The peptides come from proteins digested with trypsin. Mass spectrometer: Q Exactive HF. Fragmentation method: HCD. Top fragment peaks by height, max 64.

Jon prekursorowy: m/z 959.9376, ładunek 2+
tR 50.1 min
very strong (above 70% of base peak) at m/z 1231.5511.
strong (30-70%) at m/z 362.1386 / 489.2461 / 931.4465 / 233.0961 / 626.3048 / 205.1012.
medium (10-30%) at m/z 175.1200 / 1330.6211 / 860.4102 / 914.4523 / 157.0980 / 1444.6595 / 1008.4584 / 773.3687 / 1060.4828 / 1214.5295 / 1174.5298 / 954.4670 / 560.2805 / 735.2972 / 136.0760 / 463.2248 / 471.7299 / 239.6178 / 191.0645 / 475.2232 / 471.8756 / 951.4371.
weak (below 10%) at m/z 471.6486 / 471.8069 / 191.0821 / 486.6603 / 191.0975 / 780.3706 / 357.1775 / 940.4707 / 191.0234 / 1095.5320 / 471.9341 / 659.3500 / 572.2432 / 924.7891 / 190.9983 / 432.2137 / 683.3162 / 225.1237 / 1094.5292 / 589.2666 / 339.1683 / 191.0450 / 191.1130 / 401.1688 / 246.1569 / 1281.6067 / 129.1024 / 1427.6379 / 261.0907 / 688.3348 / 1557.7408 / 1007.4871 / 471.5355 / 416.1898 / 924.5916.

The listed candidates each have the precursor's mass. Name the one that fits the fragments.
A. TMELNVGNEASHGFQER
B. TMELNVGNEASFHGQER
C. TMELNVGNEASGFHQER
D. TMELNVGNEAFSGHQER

Option B, TMELNVGNEASFHGQER.

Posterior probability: 99%
Assignments: y1 +R at 175.1200; y3 +QE at 432.2137; y4 +G at 489.2461; y5 +H at 626.3048; y6 +F at 773.3687; y7 +S at 860.4102; y8 +A at 931.4465; y9 +E at 1060.4828; y10 +N at 1174.5298; y11 +G at 1231.5511; y12 +V at 1330.6211; y13 +N at 1444.6595; y14 +L at 1557.7408; b2 +TM at 233.0961; b3 +E at 362.1386; b4 +L at 475.2232; b5 +N at 589.2666; b6 +V at 688.3348; y11-NH3 at 1214.5295; y13-NH3 at 1427.6379; b5-NH3 at 572.2432; a2 at 205.1012; precursor-NH3++ at 951.4371; internal VG-CO at 129.1024; internal VG at 157.0980; internal ME at 261.0907; internal ELN-H2O at 339.1683; internal ELN at 357.1775